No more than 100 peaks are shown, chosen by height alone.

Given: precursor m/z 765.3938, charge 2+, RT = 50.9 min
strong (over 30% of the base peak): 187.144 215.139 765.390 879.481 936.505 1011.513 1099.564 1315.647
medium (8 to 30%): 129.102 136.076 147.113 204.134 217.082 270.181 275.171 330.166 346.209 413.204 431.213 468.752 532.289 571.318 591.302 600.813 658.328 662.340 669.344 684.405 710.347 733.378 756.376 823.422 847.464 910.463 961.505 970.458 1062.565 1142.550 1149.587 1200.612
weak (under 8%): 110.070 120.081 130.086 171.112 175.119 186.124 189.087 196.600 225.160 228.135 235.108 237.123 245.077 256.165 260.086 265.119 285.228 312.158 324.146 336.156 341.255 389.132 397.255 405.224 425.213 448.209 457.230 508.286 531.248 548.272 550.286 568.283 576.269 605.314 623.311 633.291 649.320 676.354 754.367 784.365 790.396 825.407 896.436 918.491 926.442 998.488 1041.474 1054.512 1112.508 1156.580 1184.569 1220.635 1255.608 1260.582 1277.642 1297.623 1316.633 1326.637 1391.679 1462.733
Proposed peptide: TLDTYGPLHWAAGK (confident)
Formula: C71H104N18O20
Calculated monoisotopic mass: 1528.7674 Da
Error: +3.7 ppm
Share of listed intensity explained: 67%
Protein match: Beta-glucosidase cel3A (SMACR_04515, A0A8S8ZR20)
Residues: 374-387
Termini: one end was not made by the enzyme
Assignments: imm H at 110.07; y1-H2O+ at 129.10; y1-NH3+ at 130.09; imm Y at 136.08; y1+ at 147.11; y2-H2O+ at 186.12; a2+ at 187.14; DT-CO internal at 189.09; y2+ at 204.13; b2+ at 215.14; DT internal at 217.08; TY-CO internal at 237.12; TY internal at 265.12; y3+ at 275.17; b3-H2O+ at 312.16; HW internal at 324.15; b3+ at 330.17; y4+ at 346.21; GPLH internal at 405.22; b4-H2O+ at 413.20; b4+ at 431.21; y9++ at 468.75; y5+ at 532.29; y10++ at 550.29; b5-H2O+ at 576.27; y11++ at 600.81; PLHWA internal at 605.31; b6-H2O+ at 633.29; y12-H2O++ at 649.32; y12++ at 658.33; y6+ at 669.34; PLHWAA internal at 676.35; precursor-H2O++ at 756.38; precursor++ at 765.39; y8+ at 879.48; y9+ at 936.51; b9+ at 998.49; y10+ at 1099.56; a10+ at 1156.58; b10+ at 1184.57; y11+ at 1200.61; b11+ at 1255.61; y12-H2O+ at 1297.62; y12+ at 1315.65; b12+ at 1326.64

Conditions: The sample originates from Sordaria macrospora. Conditions of this sample: strain: R19027 (wild type); genotype: wild type; genome: PRJNA391581; material: mycelium; time: 7 days; medium: BMM liquid medium; method: trypsin digestion, pH 8. The digestion used trypsin.